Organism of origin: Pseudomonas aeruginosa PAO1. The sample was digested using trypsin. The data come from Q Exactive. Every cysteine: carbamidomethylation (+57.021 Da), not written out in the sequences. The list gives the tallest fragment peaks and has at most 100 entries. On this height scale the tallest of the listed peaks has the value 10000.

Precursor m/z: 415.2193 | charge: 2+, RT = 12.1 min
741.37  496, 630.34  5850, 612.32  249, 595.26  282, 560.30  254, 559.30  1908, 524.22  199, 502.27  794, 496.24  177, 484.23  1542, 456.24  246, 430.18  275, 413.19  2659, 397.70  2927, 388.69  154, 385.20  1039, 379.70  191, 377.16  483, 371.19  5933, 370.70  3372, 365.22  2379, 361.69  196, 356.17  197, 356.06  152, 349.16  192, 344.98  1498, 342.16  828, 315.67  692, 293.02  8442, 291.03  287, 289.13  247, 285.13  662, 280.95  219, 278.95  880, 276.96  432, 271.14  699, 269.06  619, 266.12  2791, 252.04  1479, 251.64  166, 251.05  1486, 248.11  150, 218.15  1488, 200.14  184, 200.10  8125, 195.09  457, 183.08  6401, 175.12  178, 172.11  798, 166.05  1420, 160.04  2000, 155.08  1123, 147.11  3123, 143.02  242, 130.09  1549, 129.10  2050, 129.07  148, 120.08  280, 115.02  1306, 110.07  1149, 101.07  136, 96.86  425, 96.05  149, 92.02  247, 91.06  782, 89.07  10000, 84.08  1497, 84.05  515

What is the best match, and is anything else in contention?
- AQAGHFAK, 99%

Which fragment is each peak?
200.10 [b2], 183.08 [b2-NH3], 371.19 [y7-NH3(2+)], 630.34 [y6], 147.11 [y1], 266.12 [int AGH], 413.19 [int AGHF], 365.22 [y3], 129.10 [y1-H2O], 559.30 [y5], 130.09 [y1-NH3], 84.08 [immonium K-NH3], 218.15 [y2], 110.07 [immonium H], 342.16 [int GHF], 172.11 [a2], 502.27 [y4], 271.14 [b3], 315.67 [y6(2+)], 285.13 [int HF], 84.05 [immonium Q-NH3], 741.37 [y7-NH3], 195.09 [int GH], 595.26 [b6-NH3], 120.08 [immonium F], 356.17 [int HFA], 379.70 [y7(2+)], 200.14 [y2-H2O], 251.64 [y4(2+)], 129.07 [int AG], 101.07 [immonium Q]

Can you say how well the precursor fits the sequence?
Theory gives m/z 415.2194; the error is then -0.2 ppm.

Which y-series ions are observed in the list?
y1, y2, y3, y4, y5, y6 and y7.